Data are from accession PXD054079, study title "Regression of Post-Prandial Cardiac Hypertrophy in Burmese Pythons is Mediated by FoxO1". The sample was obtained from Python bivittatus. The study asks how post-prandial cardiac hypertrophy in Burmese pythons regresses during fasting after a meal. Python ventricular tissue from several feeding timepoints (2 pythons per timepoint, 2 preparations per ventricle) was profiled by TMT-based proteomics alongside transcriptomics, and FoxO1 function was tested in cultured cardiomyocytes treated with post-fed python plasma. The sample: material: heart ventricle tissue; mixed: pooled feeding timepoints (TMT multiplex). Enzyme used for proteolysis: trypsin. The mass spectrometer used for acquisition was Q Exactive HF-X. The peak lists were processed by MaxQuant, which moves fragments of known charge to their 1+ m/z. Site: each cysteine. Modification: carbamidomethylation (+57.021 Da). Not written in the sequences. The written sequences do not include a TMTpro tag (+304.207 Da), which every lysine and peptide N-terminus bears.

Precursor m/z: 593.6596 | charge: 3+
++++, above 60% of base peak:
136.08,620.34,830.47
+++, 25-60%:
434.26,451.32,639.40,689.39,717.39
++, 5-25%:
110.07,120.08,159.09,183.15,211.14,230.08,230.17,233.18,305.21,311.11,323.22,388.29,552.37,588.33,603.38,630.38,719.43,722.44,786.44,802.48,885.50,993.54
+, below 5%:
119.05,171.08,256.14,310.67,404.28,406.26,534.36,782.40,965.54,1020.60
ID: EWPLYM(ox)STK
Confidence in the match: 99%
PTMs: oxidation on M6; Chemical formula: C70[13C]14H129N13[15N]4O22S; Calculated monoisotopic mass: 1777.9570 Da; Share of listed intensity explained: 83%
Peaks accounted for:
b2: 620.34
imm. Y: 136.08
b4: 830.47
b1: 434.26
y1: 451.32
y3: 639.40
a3: 689.39
b3: 717.39
y2: 552.37
y4-CH4SO: 722.44
a4: 802.48
intact tag: 305.21
imm. W: 159.09
y5-CH4SO: 885.50
b5: 993.54
y4: 786.44
internal PL-CO: 183.15
internal YM(ox): 311.11
internal PL: 211.14
a5: 965.54
y2-H2O: 534.36
a1: 406.26